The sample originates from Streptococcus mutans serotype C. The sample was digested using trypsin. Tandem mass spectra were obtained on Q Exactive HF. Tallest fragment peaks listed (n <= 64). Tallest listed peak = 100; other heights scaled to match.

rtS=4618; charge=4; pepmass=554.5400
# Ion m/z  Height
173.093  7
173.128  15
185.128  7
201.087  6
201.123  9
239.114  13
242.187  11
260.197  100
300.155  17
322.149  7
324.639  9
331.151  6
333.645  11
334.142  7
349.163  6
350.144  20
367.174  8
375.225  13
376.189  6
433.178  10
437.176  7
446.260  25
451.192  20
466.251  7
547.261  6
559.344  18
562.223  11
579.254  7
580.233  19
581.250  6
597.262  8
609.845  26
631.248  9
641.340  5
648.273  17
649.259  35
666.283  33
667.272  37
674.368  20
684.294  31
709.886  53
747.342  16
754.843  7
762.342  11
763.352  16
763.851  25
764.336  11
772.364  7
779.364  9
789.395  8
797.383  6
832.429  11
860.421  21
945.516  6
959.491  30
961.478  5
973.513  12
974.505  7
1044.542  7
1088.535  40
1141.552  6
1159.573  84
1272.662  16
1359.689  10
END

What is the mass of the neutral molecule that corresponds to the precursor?
Using (m/z − 1.00728) × 4, the mass is 2214.131 Da.

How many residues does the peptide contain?
It contains 19 residues.

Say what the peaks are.
- y2 +IK, 260.197
- y3 +D, 375.225
- y4 +A, 446.260
- y5 +L, 559.344
- y10++, 609.845
- y11++ +E, 674.368
- y12++ +A, 709.886
- b3 +QTH, 367.174
- b5 +TE, 597.262
- b6 +S, 684.294
- b7 +I, 797.383
- b13++, 772.364
- y2-H2O, 242.187
- b3-H2O, 349.163
- b3-NH3, 350.144
- b4-NH3, 451.192
- b5-H2O, 579.254
- b5-NH3, 580.233
- b6-H2O, 666.283
- b6-NH3, 667.272
- b6-H2O++, 333.645
- b6-NH3++, 334.142
- b7-H2O, 779.364
- b13-H2O++, 763.352
- b13-NH3++, 763.851
- int. AE-CO, 173.093
- int. SI-CO, 173.128
- int. IA, 185.128
- int. AE, 201.087
- int. SI, 201.123
- int. TH, 239.114
- int. LAD, 300.155
- int. FREN, 547.261

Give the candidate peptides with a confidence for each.
QTHTESIAEFRENILADIK - 99%

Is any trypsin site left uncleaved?
Yes; the enzyme missed 1, after R11.

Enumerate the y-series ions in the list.
y2, y3, y4, y5, y10, y11 and y12.